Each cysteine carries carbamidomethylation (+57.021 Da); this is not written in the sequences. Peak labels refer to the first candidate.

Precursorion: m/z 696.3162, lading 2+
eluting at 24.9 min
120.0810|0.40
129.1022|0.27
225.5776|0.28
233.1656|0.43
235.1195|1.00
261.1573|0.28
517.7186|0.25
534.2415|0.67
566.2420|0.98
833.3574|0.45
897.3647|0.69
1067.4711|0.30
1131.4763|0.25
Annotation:
- y8, 897.3647
- y9++ +H, 517.7186
- b2 +FI, 261.1573
- b10, 1131.4763
- b10++, 566.2420
- y1-H2O, 129.1022
- y8-CH4SO, 833.3574
- y10-CH4SO, 1067.4711
- a2, 233.1656
- internal-PH, 235.1195
- Imm-F, 120.0810
Best match: FIPHSEGM[+15.9949]SENK (very likely, 90%)
PTMs: oxidation on M8
Formula: C59H90N16O21S
Mass error: -0.6 ppm
Share of listed intensity explained: 85%
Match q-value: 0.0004
Order taken from the database: F1-I2, S5-E10, N11-K12

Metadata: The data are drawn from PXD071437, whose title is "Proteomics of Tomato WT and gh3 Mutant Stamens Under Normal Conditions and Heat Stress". The biological material was derived from Solanum lycopersicum. Sample conditions: strain: Micro-Tom; material: stamens from 10 mm floral buds. Proteolysis: trypsin. For these measurements the instrument was Q Exactive.